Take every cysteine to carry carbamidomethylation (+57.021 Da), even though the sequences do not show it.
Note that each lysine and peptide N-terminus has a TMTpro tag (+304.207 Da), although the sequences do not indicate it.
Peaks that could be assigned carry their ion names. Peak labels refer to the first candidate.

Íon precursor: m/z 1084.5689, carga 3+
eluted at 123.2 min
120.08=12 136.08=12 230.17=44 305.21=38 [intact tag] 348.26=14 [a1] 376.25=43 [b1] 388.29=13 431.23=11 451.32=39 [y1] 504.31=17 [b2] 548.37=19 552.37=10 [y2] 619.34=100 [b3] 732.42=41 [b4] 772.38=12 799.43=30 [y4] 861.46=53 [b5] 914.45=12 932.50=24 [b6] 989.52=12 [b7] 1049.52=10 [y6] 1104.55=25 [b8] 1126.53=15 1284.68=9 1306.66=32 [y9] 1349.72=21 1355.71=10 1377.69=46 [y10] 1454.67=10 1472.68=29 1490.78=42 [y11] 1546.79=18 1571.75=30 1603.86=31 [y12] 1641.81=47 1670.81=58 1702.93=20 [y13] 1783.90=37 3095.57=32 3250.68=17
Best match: AQDIEAGDGTTSVVIIAGSLLDSCTK with a sodium ion in place of a proton (+21.982 Da) (unlocalised)
Estimated confidence: fairly high, 90%
Protein match: T-complex protein 1 subunit delta (Cct4, P80315)
Residues: 97-122

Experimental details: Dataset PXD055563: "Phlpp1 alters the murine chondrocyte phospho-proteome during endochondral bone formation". Organism: Mus musculus. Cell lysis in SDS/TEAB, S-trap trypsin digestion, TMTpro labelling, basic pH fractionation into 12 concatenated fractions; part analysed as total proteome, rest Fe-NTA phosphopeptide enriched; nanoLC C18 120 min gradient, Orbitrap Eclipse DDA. The sample: material: chondrocytes; extract: total protein (unenriched); fraction: 04. Cleaved with trypsin.